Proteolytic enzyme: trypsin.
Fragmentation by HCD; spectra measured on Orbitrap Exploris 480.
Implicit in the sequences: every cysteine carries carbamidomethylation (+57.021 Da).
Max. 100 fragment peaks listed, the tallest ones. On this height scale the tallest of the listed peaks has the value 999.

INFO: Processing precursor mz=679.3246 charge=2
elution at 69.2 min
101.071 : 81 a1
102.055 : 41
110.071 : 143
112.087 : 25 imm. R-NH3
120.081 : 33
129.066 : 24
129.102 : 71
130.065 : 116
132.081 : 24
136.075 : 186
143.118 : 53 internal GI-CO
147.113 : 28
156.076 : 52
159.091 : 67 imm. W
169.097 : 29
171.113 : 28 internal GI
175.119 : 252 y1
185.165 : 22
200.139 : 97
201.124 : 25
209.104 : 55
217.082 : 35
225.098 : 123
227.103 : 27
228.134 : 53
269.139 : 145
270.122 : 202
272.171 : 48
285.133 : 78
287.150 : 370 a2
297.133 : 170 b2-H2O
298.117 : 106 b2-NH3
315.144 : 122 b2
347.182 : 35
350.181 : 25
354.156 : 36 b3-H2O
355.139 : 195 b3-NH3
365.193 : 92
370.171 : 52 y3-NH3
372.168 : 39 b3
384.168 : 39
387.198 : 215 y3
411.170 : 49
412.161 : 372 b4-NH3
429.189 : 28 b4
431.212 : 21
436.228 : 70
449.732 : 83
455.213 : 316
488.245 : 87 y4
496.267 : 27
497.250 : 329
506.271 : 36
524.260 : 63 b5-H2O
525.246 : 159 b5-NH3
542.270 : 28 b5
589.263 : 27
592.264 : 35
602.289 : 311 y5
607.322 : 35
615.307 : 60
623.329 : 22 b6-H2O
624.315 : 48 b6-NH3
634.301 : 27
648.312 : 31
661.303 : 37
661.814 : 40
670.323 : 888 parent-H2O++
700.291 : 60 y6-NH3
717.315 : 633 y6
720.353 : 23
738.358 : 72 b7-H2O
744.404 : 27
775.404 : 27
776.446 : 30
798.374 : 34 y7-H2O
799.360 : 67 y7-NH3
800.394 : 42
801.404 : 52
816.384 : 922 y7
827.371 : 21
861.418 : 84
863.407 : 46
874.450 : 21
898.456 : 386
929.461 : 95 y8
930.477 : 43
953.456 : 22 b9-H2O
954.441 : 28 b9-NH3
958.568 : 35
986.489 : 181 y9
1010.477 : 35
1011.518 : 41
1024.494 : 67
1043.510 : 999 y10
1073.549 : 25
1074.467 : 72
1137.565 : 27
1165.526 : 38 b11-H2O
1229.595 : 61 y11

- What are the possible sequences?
  * QWGGIVDNTPDR - 99%
Probable co-eluting peptide: NLHAPAAGEYLPGHTSMIR [z=3] - b2 228.134, b3 365.193, b4 436.228, y5 607.322, y7 801.404, b9 861.418, y8 898.456, b11 1137.565